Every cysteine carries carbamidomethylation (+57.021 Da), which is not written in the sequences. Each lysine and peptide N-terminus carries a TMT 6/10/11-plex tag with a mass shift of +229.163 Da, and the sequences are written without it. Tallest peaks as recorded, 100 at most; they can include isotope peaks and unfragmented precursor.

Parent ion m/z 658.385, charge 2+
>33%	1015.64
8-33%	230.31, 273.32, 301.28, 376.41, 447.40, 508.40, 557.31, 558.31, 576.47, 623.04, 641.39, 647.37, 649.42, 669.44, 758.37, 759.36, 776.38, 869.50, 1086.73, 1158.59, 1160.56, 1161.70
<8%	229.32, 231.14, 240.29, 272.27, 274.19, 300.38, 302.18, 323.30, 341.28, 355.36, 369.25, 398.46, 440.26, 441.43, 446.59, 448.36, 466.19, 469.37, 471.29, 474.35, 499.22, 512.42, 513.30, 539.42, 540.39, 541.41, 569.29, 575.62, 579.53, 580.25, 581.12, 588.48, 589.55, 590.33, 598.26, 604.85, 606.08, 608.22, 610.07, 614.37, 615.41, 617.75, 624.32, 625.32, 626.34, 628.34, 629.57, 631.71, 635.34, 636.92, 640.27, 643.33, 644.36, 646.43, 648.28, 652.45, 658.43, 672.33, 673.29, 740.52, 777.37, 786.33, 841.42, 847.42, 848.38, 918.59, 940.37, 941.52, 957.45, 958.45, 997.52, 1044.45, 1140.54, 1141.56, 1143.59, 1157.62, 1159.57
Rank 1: APAAEAEAK
Estimated probability: 0.99
Runners-up: none found
Modified residues: only the fixed ones
Formula: C52[13C]8H100N12[15N]2O18
Calculated mass: 1314.7549 Da
Matched intensity: 58%
Bond coverage: 8 of 8
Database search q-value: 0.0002
From protein: Neuromodulin (Gap43, P06837)
Location: 59-67
Precursor neutral mass: 1314.755 Da
Specificity: one end was not made by the enzyme
Stretches of unproven order: none
Interpreted peaks:
1015.64 y8
301.28 b1
447.40 y2
869.50 b7
647.37 y4
508.40 y8^2+
273.32 a1
649.42 precursor-H2O^2+
669.44 b5
641.39 a5
376.41 y1
776.38 y5
576.47 y3
847.42 y6
540.39 b4
740.52 b6
469.37 b3
918.59 y7
648.28 y4 iso1
448.36 y2 iso1
777.37 y5 iso1
541.41 b4 iso1
848.38 y6 iso1

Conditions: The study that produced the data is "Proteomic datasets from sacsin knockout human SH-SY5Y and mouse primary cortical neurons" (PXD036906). Sample organism: Mus musculus. Enzyme: trypsin. Fragmentation mode: CID. Low-resolution MS/MS; allow 0.5 m/z on fragment masses.